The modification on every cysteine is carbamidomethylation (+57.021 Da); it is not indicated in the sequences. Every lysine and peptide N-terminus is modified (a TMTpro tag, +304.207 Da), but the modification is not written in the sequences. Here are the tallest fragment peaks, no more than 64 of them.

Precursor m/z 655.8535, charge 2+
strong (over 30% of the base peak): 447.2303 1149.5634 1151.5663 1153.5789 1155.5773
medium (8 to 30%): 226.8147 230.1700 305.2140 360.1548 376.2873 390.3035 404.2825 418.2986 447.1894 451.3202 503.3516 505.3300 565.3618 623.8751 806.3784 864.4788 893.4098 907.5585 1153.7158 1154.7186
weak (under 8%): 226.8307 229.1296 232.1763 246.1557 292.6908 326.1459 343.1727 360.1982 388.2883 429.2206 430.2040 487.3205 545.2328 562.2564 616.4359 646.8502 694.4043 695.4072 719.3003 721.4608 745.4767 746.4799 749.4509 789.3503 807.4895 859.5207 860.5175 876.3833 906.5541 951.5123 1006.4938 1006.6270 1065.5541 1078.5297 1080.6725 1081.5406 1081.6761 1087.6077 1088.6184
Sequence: ISPFDSNAR
Conf.: confident, 99%
Mods: only the fixed ones
Molecular formula: C51[13C]7H92N14[15N]2O18
Calculated mass: 1309.6951 Da
Share of listed intensity explained: 42%
Backbone bonds with an ion: 6 of 8
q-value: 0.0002
Source protein: Peptide chain release factor 2 (prfB, Q6MMY2)
Location: 152-160
Order not fixed by the main ion series: P3-F4, A8-R9
Interpreted peaks: 246.16 y2+ | 360.20 y3+ | 447.23 y4+ | 562.26 y5+ | 806.38 y7+ | 893.41 y8+ | 418.30 b1+ | 505.33 b2+ | 749.45 b4+ | 864.48 b5+ | 951.51 b6+ | 1065.55 b7+ | 229.13 y2-NH3+ | 343.17 y3-NH3+ | 429.22 y4-H2O+ | 430.20 y4-NH3+ | 545.23 y5-NH3+ | 789.35 y7-NH3+ | 876.38 y8-NH3+ | 487.32 b2-H2O+ | 390.30 a1+ | 721.46 a4+ | 646.85 parent-H2O++ | 360.15 int PFD | 447.19 int SPFD | 305.21 cleaved tag

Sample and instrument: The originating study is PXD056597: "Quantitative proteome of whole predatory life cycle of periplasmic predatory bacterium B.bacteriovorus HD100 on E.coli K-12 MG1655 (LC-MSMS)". The origin of the sample is Bdellovibrio bacteriovorus HD100. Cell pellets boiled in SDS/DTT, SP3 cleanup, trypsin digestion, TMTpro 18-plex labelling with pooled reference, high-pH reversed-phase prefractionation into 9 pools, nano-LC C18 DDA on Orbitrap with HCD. Peptides were produced with trypsin as the protease. Recorded on Orbitrap Fusion Lumos.